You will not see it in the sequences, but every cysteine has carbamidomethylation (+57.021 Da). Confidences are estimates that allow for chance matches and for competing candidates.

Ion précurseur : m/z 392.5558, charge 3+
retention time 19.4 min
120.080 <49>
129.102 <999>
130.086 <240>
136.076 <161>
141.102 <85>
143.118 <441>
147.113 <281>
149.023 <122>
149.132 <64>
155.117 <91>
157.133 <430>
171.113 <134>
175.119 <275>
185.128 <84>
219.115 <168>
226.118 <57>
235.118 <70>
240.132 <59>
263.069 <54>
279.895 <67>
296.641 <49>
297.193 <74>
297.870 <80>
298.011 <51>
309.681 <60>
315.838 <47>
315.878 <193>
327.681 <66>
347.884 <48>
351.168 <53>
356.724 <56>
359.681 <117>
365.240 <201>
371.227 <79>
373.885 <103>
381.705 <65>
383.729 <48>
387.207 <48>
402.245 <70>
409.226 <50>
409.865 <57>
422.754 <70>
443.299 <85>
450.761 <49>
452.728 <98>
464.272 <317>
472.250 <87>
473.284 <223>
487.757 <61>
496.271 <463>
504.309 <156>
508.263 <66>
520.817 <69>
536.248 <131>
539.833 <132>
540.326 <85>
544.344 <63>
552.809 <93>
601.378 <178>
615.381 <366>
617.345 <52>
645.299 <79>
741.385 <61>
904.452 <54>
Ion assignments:
a2 157.133
y1 175.119
b2 185.128
y6-NH3^2 356.724
y6^2 365.240
p-CH4SO^3 371.227
y3 402.245
y7^2 422.754
y8-CH4SO^2 464.272
y4 473.284
y8-NH3^2 487.757
y8^2 496.271
y9-CH4SO^2 520.817
y9^2 552.809
y5 601.378
Possible peptides:
#1 AIM[Oxidation]DKKANIR (99%)
Mods: oxidation on M3
Calculated mass: 1174.6492 Da
Precursor mass error: -3.1 ppm
Explained intensity: 31%
Backbone bonds with an ion: 8 of 9
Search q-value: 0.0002
Protein's organism: Homo sapiens
Precursor neutral mass: 1174.646 Da
Order not shown by the fragments: N8-I9

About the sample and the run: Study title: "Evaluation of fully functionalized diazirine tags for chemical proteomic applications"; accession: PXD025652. Organism: Homo sapiens. The digest was prepared with trypsin. Fragmentation by HCD; spectra measured on Orbitrap Fusion Lumos.